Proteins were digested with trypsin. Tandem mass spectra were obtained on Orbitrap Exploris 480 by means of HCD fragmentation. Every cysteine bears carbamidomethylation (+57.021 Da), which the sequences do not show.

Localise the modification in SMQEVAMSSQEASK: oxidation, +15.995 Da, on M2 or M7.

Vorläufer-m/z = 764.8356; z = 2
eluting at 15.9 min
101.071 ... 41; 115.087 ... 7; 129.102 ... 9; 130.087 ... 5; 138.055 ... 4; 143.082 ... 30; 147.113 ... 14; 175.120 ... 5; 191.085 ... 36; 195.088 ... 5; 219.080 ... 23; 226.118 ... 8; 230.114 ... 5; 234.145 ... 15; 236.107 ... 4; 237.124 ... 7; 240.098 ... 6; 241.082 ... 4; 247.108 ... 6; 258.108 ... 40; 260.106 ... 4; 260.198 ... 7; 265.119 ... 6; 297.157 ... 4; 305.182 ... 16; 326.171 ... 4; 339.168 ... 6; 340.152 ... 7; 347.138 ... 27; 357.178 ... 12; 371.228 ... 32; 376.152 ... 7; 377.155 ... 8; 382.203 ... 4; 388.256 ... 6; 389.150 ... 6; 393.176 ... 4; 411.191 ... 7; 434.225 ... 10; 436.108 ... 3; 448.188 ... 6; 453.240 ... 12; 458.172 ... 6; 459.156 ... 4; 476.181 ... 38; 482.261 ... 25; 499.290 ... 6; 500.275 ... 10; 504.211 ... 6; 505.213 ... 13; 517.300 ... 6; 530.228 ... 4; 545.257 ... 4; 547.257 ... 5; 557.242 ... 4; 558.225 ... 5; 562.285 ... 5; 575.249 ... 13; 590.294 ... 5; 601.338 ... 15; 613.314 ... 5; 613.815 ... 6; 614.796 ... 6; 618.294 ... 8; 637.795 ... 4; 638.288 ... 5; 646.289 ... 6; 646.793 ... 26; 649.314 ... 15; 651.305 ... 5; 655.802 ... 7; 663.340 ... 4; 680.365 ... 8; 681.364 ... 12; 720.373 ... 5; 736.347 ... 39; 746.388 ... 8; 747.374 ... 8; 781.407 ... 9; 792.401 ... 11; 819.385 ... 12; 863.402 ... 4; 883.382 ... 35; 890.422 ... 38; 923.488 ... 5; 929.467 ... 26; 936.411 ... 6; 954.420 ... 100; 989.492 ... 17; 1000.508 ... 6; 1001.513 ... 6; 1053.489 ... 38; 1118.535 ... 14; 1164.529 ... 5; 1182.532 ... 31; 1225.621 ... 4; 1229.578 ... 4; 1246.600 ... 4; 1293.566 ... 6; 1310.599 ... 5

Modified at M7: SMQEVAM[+15.9949]SSQEASK. The fragment evidence, b4 at 476.181, y9 at 954.420 and y10 at 1053.489, agrees with M7 but not with M2.

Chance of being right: 0.99
Fragment annotation: 147.113 is y1 +K, 234.145 is y2 +S, 305.182 is y3 +A, 434.225 is y4 +E, 562.285 is y5 +Q, 649.314 is y6 +S, 736.347 is y7 +S, 883.382 is y8 +M[+15.9949], 954.420 is y9 +A, 1053.489 is y10 +V, 1182.532 is y11 +E, 1310.599 is y12 +Q, 655.802 is y12++, 219.080 is b2 +SM, 347.138 is b3 +Q, 476.181 is b4 +E, 575.249 is b5 +V, 646.289 is b6 +A, 129.102 is y1-H2O, 130.087 is y1-NH3, 545.257 is y5-NH3, 819.385 is y8-CH4SO, 890.422 is y9-CH4SO, 936.411 is y9-H2O, 989.492 is y10-CH4SO, 1118.535 is y11-CH4SO, 1164.529 is y11-H2O, 1293.566 is y12-NH3, 646.793 is y12-H2O++, 458.172 is b4-H2O, 459.156 is b4-NH3, 557.242 is b5-H2O, 558.225 is b5-NH3, 191.085 is a2, 448.188 is a4, 547.257 is a5, 618.294 is a6, 230.114 is int QE-CO, 240.098 is int QE-H2O, 258.108 is int QE, 260.106 is int MQ, 339.168 is int QEV-H2O, 357.178 is int QEV, 389.150 is int MQE, 101.071 is Q immonium